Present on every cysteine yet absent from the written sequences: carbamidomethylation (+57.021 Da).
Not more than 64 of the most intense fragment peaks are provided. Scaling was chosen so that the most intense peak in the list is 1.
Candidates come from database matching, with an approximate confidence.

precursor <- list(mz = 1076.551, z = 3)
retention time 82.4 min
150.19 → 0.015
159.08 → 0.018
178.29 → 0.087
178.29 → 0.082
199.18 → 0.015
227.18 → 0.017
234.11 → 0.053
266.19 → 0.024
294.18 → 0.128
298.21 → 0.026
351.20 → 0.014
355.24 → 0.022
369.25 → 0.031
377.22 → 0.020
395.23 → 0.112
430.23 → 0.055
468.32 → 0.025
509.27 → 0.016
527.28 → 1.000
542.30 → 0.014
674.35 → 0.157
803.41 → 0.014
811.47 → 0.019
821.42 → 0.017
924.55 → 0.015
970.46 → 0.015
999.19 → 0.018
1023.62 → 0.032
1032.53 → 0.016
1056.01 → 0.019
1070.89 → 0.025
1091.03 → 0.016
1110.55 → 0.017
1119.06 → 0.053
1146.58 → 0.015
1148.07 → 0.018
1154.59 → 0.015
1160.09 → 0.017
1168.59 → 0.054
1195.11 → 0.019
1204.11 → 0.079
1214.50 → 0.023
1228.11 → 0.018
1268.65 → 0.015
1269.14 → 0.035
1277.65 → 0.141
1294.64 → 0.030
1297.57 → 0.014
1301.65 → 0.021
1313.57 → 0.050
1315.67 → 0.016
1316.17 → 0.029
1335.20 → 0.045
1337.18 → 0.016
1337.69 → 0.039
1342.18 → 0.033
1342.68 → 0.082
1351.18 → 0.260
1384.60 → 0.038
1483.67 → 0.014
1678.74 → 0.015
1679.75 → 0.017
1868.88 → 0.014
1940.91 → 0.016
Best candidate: LLAAVNQTLVSFDHPLTDGDEVAFFPPVTGG (probable)
Modified residues: none
Elemental formula: C148H223N35O46
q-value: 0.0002
Neutral mass: 3226.631 Da
Residues the ladder does not order: N6-T8, S11-E21, P27-V28, T29-G31
Explained peaks: y3 (234.11); y5 (430.23); y6 (527.28); y7 (674.35); y8 (821.42); b2 (227.18); b3 (298.21); b4 (369.25); b5 (468.32); b8 (811.47); b9 (924.55); b10 (1023.62); b21(2+) (1119.06); b22(2+) (1168.59); b23(2+) (1204.11); b24(2+) (1277.65); b25(2+) (1351.18); y6-H2O (509.27); y8-H2O (803.41); b21-NH3(2+) (1110.55); b22-NH3(2+) (1160.09); b23-H2O(2+) (1195.11); b24-H2O(2+) (1268.65); b24-NH3(2+) (1269.14); b25-H2O(2+) (1342.18); b25-NH3(2+) (1342.68); a2 (199.18); int TG (159.08); int PPV (294.18); int LAAV (355.24); int PPVT (395.23)

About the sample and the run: The sample was obtained from Escherichia coli. Recorded for this sample: fraction: peptide SEC fraction 6. Proteolysis: trypsin. Peptides were fragmented with HCD and the spectra were recorded on Orbitrap Fusion Lumos.